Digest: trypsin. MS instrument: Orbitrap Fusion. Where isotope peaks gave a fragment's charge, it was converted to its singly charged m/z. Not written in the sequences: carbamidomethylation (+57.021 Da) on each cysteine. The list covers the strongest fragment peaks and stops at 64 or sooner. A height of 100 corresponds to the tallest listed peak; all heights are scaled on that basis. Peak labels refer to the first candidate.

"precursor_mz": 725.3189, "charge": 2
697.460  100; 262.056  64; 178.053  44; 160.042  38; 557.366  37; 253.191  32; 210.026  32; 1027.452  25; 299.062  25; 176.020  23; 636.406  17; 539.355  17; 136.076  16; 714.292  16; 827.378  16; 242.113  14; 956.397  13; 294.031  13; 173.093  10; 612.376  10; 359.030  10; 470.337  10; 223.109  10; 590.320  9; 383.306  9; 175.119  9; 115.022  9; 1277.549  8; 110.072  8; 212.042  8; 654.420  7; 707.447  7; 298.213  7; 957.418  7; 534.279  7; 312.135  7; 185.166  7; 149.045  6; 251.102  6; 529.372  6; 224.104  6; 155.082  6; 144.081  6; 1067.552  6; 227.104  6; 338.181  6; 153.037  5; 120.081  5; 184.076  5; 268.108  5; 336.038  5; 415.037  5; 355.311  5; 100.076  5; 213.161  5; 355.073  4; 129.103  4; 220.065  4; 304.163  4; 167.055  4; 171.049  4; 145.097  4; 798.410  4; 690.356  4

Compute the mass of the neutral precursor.
Using (m/z − 1.00728) × 2, the mass is 1448.623 Da.

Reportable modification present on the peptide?
Nope.

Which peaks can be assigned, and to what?
136.076 = imm Y, 145.097 = a2, 155.082 = b2-18, 173.093 = b2, 175.119 = y1, 242.113 = b3-18, 338.181 = y2, 714.292 = y5, 827.378 = y6, 956.397 = y7, 1027.452 = y8, 1277.549 = y10

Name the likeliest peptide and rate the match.
ATSYAELCSEYR
Match confidence: confident, 99%
Lower-ranked matches: none

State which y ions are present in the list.
y1, y2, y5, y6, y7, y8 and y10.

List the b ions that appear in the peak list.
b2.

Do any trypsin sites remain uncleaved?
It has none.

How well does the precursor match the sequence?
m/z calculated: 725.3194. Resulting error: -0.7 ppm.